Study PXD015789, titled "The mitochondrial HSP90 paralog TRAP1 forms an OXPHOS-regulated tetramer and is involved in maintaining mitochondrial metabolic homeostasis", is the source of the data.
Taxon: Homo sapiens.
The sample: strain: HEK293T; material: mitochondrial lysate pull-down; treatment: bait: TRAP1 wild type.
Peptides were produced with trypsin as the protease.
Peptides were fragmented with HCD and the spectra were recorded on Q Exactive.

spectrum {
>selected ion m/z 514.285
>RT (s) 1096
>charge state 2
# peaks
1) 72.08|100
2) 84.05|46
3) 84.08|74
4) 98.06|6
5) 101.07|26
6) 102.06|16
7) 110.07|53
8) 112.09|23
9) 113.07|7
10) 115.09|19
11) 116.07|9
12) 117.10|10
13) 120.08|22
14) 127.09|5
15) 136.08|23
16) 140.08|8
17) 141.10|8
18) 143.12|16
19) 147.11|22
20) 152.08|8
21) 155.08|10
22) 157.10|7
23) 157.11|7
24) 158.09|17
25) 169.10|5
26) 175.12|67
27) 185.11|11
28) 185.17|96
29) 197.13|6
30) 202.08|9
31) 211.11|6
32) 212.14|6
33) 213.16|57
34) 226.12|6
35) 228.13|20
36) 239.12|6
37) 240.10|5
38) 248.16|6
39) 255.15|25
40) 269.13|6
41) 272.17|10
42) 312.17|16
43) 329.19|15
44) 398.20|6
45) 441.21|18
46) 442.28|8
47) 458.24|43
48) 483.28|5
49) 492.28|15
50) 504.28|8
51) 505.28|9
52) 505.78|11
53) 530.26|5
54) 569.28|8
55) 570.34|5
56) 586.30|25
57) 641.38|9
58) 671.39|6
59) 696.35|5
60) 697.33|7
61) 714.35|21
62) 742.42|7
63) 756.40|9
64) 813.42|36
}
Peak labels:
| m/z | ion |
|---|---|
| 84.05 | immonium Q-NH3 |
| 101.07 | immonium Q |
| 112.09 | immonium R-NH3 |
| 157.11 | a1 |
| 158.09 | y1-NH3 |
| 175.12 | y1 |
| 185.11 | b1 |
| 255.15 | y2-NH3 |
| 269.13 | b2-NH3 |
| 272.17 | y2 |
| 312.17 | y3-NH3 |
| 329.19 | y3 |
| 441.21 | b4-NH3 |
| 442.28 | y4 |
| 458.24 | b4 |
| 505.28 | precursor-H2O++ |
| 505.78 | precursor-NH3++ |
| 569.28 | b5-NH3 |
| 570.34 | y5 |
| 586.30 | b5 |
| 641.38 | y6 |
| 742.42 | y7 |
| 756.40 | b7 |
ID: [Formyl]-RTTAQLGPR
Confidence in the match: fair, 65%
Other contenders: RT[Formyl]TAQLGPR (speculative, 20%)
The peaks do not settle the modification site.
Protein match: Heat shock protein 75 kDa, mitochondrial (TRAP1, Q12931)
Location: 38-46
Protein's organism: Homo sapiens